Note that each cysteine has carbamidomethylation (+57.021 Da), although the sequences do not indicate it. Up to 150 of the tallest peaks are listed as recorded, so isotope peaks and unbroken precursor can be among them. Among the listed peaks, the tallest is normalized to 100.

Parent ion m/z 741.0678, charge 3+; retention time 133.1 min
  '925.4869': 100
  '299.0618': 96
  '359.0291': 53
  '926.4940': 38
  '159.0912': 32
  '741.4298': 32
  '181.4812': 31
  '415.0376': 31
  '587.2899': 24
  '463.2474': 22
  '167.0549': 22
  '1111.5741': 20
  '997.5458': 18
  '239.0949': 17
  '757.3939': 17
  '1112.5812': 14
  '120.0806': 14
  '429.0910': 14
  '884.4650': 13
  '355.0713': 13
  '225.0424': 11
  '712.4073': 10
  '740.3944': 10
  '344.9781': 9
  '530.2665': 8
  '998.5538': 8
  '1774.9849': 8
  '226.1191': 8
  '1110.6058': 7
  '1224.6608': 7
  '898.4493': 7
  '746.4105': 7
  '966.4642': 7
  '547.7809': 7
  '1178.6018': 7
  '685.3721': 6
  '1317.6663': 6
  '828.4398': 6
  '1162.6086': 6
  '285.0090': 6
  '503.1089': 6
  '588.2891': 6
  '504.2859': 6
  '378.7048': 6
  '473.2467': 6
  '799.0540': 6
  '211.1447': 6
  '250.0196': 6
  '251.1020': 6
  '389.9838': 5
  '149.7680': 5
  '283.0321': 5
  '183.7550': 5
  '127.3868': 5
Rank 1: VWGATAVAQLLWPAGLGGPGGSR
Match probability: 0.90
Lower-ranked matches: none
PTMs: none | Chemical formula: C102H157N29O27 | Calculated monoisotopic mass: 2220.1804 Da | Precursor error: +0.5 ppm | Intensity explained: 43% | Species: Homo sapiens | Precursor neutral mass: 2220.182 Da | Peptide ends: one end was not made by the enzyme
Marked peaks: 925.4869 y11, 926.4940 y11 isotope, 159.0912 W immonium, 587.2899 y7, 463.2474 y11^2, 1111.5741 y12, 997.5458 b10, 757.3939 y9, 1112.5812 y12 isotope, 884.4650 b9, 530.2665 y6, 998.5538 b10 isotope, 226.1191 int. PAG, 1224.6608 y13, 547.7809 y12-NH3^2, 685.3721 b7, 828.4398 y10, 588.2891 y7 isotope, 473.2467 y5

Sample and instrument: The biological source of the sample is Homo sapiens. Recorded for this sample: strain: HEK293T; material: cells; genotype: overexpression of FLAG-tagged LARS; extract: anti-FLAG affinity purification, in-gel digest of LARS band. Proteolysis: trypsin. Instrument = Orbitrap Eclipse.